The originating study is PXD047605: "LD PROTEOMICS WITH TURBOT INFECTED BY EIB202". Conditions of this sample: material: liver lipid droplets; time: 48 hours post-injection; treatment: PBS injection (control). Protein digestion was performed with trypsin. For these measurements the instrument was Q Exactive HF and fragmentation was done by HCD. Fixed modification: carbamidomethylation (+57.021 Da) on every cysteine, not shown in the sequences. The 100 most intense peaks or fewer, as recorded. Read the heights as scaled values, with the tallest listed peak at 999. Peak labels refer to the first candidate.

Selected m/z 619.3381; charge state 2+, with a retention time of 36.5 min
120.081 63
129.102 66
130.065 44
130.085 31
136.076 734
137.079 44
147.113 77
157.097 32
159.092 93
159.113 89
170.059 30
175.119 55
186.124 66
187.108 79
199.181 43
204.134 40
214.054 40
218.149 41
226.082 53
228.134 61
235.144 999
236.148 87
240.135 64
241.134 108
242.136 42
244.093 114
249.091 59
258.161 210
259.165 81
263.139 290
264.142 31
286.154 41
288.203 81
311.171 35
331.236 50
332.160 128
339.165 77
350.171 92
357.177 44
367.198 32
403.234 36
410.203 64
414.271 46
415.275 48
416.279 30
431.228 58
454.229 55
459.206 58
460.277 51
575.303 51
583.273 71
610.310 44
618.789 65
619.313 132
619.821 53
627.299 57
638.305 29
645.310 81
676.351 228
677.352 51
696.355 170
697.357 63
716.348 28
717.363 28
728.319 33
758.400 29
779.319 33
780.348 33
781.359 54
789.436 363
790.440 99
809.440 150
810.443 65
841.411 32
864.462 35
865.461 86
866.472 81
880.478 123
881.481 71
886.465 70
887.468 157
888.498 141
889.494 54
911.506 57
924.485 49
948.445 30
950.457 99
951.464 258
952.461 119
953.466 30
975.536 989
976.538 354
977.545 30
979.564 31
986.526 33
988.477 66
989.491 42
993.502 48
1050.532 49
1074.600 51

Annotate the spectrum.
y1 +K 147.113
y2 +A 218.149
y3 +I 331.236
y4 +E 460.277
y5 +D 575.303
y6 +T 676.351
y7 +I 789.436
y8 +V 888.498
y9 +S 975.536
y10 +V 1074.600
b2 +YV 263.139
b3 +S 350.171
y1-H2O 129.102
y1-NH3 130.085
b3-H2O 332.160
b4-H2O 431.228
a2 235.144
internal VS-CO 159.113
internal VS 187.108
internal ITDE 459.206
immonium Y 136.076
immonium Y 13C 137.079
a2 13C 236.148
b2 13C 264.142
y6 13C 677.352
y7 13C 790.440
y8 13C 889.494
y9 13C 976.538
y9 13C2 977.545

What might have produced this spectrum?
YVSVITDEIAK (very strong, 99%)

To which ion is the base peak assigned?
The peak at m/z 235.144 is the ion a2, which here means the first 2 residues (YV), charge 1+, minus CO.

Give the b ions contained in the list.
b2 and b3.

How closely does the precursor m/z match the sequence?
Error +1.2 ppm vs. calculated m/z 619.3374.

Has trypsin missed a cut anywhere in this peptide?
Missed cleavages: none.